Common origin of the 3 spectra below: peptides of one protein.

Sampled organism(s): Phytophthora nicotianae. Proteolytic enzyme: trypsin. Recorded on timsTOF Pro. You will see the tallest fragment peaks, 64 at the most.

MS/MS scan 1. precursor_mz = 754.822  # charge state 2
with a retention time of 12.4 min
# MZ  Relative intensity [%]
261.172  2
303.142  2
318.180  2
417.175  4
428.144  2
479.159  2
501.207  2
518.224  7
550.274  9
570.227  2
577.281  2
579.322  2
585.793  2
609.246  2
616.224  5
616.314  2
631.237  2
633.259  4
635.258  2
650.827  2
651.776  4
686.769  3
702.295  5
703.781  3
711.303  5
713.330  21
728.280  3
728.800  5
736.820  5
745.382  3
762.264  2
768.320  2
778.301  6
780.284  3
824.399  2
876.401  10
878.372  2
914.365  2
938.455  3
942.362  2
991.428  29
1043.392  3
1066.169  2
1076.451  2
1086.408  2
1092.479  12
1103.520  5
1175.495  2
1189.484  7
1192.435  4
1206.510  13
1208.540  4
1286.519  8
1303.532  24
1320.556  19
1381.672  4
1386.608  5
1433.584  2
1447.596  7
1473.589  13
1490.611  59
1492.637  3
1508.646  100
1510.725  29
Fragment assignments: 318.180 (y3) | 550.274 (y5) | 713.330 (y6) | 876.401 (y7) | 991.428 (y8) | 1092.479 (y9) | 1206.510 (y10) | 1320.556 (y11) | 711.303 (y12++) | 417.175 (b4) | 518.224 (b5) | 633.259 (b6) | 1189.484 (y10-NH3) | 1303.532 (y11-NH3) | 651.776 (y11-H2O++) | 702.295 (y12-H2O++) | 501.207 (b5-NH3) | 616.224 (b6-NH3) | 778.301 (b7-H2O) | 942.362 (b8-NH3) | 1043.392 (b9-NH3) | 1508.646 (parent)
Suggested sequence: STNNTDYYTMGNK (almost certain, 99%)

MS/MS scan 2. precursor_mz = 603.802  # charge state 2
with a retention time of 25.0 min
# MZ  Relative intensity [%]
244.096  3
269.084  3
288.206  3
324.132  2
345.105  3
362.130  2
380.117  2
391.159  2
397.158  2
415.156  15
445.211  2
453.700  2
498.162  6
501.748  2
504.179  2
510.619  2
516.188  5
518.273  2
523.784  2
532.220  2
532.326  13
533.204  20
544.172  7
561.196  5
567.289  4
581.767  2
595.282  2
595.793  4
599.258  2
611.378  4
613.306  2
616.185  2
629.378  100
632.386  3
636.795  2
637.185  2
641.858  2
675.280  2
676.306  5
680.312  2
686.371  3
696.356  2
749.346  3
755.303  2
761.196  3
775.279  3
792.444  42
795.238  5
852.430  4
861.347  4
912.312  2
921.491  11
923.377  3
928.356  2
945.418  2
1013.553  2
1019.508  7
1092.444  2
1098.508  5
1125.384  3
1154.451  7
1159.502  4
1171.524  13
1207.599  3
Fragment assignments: 288.206 (y2) | 532.326 (y4) | 629.378 (y5) | 792.444 (y6) | 921.491 (y7) | 518.273 (y8++) | 415.156 (b4) | 675.280 (b6) | 269.084 (b3-NH3) | 561.196 (b5-NH3) | 755.303 (b7-NH3) | 595.282 (parent-NH3++) | 244.096 (int. NE)
Suggested sequence: GNNEYPPFIR (almost certain, 99%)

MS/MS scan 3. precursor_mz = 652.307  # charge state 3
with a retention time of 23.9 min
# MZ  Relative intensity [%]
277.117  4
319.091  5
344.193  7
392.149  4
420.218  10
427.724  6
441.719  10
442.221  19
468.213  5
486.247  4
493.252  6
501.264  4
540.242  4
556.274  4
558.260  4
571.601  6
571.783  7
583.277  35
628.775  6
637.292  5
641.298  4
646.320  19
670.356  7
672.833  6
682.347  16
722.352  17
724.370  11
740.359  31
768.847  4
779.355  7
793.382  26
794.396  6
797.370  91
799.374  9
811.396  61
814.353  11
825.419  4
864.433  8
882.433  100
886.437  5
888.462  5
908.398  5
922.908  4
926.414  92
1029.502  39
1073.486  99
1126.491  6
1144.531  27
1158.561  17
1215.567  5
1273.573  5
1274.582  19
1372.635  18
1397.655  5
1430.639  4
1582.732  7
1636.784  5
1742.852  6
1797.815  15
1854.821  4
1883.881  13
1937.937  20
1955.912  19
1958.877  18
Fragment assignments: 583.277 (y5) | 682.347 (y6) | 797.370 (y7) | 926.414 (y8) | 1073.486 (y9) | 1144.531 (y10) | 1215.567 (y11) | 1883.881 (y18) | 344.193 (b4) | 556.274 (b6) | 740.359 (b8) | 811.396 (b9) | 882.433 (b10) | 441.719 (b10++) | 1029.502 (b11) | 1158.561 (b12) | 1273.573 (b13) | 637.292 (b13++) | 1372.635 (b14) | 779.355 (y7-H2O) | 908.398 (y8-H2O) | 1126.491 (y10-H2O) | 722.352 (b8-H2O) | 793.382 (b9-H2O) | 864.433 (b10-H2O) | 628.775 (b13-NH3++) | 277.117 (int. FE) | 392.149 (int. FED) | 468.213 (int. PDPSA)
Suggested sequence: ASGKPDPSAAFEDVYTDGK (almost certain, 99%)

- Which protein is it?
  Pyruvate dehydrogenase E1 component subunit alpha (AM587_10014777, W2KJA7).

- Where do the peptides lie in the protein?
  STNNTDYYTMGNK (240-252), ASGKPDPSAAFEDVYTDGK (359-377), GNNEYPPFIR (378-387).

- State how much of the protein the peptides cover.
  10% coverage, from 42 of 402 residues.